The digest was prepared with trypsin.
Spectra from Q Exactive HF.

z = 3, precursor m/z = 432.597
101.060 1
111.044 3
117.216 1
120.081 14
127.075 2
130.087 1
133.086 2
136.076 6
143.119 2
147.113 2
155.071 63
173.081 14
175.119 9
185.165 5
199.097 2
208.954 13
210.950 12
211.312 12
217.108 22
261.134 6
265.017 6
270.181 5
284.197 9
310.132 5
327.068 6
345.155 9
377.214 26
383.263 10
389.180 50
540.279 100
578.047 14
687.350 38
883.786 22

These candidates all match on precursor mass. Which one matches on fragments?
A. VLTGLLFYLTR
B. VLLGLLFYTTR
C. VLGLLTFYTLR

B
Matches among the b and y ions: 1 for A, 5 for B and 3 for C.

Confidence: 98%
Ions assigned: y4 (540.279) | y5 (687.350) | y3 (377.214) | imm. F (120.081) | b4 (383.263) | y1 (175.119) | int LLG (284.197) | imm. Y (136.076) | a2 (185.165)